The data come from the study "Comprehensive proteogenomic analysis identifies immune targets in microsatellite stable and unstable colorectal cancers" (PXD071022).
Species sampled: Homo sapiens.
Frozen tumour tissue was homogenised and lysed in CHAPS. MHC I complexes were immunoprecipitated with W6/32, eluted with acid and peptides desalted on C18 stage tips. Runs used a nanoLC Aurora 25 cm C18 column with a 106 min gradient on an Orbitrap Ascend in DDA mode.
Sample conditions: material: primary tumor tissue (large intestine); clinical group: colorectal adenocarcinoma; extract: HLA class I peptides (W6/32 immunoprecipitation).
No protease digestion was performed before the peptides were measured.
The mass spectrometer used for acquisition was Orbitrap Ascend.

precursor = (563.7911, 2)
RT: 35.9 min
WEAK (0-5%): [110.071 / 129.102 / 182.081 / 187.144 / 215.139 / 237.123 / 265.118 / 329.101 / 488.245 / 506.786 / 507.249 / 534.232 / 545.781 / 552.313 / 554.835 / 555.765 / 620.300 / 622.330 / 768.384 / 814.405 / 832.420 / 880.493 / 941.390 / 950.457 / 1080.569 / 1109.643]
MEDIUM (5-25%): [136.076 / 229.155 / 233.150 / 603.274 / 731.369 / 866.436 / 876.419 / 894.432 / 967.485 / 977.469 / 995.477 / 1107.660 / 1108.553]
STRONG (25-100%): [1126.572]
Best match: RETTDKYTL - 99%
PTMs: none; Chemical formula: C48H79N13O18; Theoretical neutral mass: 1125.5666 Da; Matched intensity: 75%; Bond coverage: 5 of 8; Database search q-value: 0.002; Species: Homo sapiens; Neutral mass: 1125.568 Da
Interpreted peaks: 1126.572 = p+ | 894.432 = b7+ | 876.419 = b7-H2O+ | 731.369 = b6+ | 967.485 = a8+ | 603.274 = b5+ | 995.477 = b8+ | 866.436 = a7+ | 136.076 = Y immonium | 977.469 = b8-H2O+ | 233.150 = y2+ | 215.139 = y2-H2O+ | 488.245 = b4+